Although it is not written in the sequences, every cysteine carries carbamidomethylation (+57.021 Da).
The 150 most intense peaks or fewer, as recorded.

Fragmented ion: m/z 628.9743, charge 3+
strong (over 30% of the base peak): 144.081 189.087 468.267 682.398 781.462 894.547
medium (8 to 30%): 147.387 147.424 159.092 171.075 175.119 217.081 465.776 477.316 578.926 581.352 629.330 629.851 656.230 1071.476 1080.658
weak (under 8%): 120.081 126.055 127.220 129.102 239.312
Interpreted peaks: y7 at 781.462, y6 at 682.398, y8 at 894.547, a2 at 189.087, y4 at 468.267, y5 at 581.352, b2 at 217.081, y1 at 175.119, imm W at 159.092
Best match: SETEEDNWIVTLGHVR (very likely, 90%)
Modifications: none
Chemical formula: C81H125N23O29
Precursor mass error: -0.2 ppm
Cleavages seen: 7 of 15
Protein: tRNA-splicing endonuclease subunit Sen2 (LOC113492774, A0A7E5VDA3)
Position in protein: 291-306
Protein's organism: Trichoplusia ni

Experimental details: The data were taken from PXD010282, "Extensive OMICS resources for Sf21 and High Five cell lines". Species in the dataset: Spodoptera frugiperda and Trichoplusia ni. Experimental condition: strain: High Five; material: cells; extract: tryptic peptides, high pH reversed-phase prefractionated; method: MaxQuant Andromeda peak list, HCD FTMS. Peptides were generated by digestion with trypsin. Fragments with a clear isotope pattern were recalculated as singly charged ions.